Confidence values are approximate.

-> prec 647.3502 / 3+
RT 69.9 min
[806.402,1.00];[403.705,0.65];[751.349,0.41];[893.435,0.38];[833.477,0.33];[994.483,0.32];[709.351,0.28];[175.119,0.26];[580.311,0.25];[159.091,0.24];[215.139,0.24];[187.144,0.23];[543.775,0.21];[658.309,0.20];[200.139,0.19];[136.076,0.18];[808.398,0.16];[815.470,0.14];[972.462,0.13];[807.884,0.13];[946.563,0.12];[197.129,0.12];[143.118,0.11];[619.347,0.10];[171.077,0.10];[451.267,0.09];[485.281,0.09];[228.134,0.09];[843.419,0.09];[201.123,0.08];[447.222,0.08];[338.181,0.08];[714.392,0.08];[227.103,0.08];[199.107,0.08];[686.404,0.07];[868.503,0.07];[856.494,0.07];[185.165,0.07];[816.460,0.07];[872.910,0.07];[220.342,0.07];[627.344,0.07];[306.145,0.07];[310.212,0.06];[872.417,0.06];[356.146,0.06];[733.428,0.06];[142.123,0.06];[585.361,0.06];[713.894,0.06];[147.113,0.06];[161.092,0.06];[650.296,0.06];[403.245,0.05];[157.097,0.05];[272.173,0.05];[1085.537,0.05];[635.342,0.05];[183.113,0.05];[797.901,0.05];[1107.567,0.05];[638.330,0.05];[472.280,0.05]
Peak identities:
m/z 136.076: Imm-Y
m/z 175.119: y1
m/z 187.144: a2
m/z 197.129: b2-H2O
m/z 199.107: int(PE-CO)
m/z 215.139: b2
m/z 227.103: int(PE)
m/z 310.212: b3-H2O
m/z 338.181: y2
m/z 356.146: int(PEE)
m/z 403.705: y6^2
m/z 447.222: y7^2
m/z 451.267: y3
m/z 472.280: int(TLKE)
m/z 580.311: y4
m/z 585.361: b5
m/z 686.404: b6
m/z 709.351: y5
m/z 797.901: y13-H2O^2
m/z 806.402: y6
m/z 815.470: b7-H2O
m/z 833.477: b7
m/z 893.435: y7
m/z 946.563: b8
m/z 994.483: y8
m/z 1107.567: y9
First choice: ITLKETFLTSPEELYR
Certainty: very strong
Monoisotopic mass: 1939.0302 Da; Mass error: -0.8 ppm; Bonds covered: 12 of 15; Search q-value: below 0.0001; From protein: Activator of 90 kDa heat shock protein ATPase homolog 1 (AHSA1, O95433); Taxon: Homo sapiens; Order not shown by the fragments: I1-T2, L3-E5

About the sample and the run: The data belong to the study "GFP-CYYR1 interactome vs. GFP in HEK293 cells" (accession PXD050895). Sample: Homo sapiens. Recorded for this sample: strain: HEK293; material: cell lysate; extract: GFP-Trap affinity pull-down. The enzyme used for digestion was trypsin. Precursors were fragmented using HCD; instrument: Q Exactive HF-X.